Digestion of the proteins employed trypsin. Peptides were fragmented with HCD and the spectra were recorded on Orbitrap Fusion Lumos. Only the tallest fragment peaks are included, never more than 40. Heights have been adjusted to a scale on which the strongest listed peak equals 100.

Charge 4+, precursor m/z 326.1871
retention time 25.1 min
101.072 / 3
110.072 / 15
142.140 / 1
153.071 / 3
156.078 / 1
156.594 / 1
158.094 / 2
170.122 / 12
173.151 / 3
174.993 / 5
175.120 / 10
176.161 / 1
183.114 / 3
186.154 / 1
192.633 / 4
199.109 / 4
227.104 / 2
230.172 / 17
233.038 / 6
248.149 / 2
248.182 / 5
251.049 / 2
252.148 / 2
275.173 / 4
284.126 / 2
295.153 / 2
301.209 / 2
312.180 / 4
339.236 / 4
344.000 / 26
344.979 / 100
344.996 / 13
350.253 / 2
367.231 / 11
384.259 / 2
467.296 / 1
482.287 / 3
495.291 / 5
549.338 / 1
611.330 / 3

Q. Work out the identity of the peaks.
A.
| m/z | ion |
|---|---|
| 230.172 | whole tag |
| 110.072 | Imm-H |
| 367.231 | b1 |
| 175.120 | y1 |
| 495.291 | b2 |
| 312.180 | y2 |
| 339.236 | a1 |
| 482.287 | y4 |
| 101.072 | Imm-Q |
| 611.330 | y5 |
| 295.153 | y2-NH3 |
| 248.149 | b2(2+) |
| 158.094 | y1-NH3 |
| 284.126 | internal-PEG |
| 156.594 | y2(2+) |
| 467.296 | a2 |

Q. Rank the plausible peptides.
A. (+229.16)-HQVPEGLHR [0.99]

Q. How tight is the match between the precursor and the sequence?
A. Since the calculated m/z is 326.1874, the error works out to -0.8 ppm.

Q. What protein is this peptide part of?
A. Cadherin-15 (CDH15, P55291, Homo sapiens), residues 548 to 556.

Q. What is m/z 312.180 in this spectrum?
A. It is y2 at m/z 312.180: the last 2 residues (HR), charge 1+.

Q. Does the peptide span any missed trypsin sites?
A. Missed sites: 0.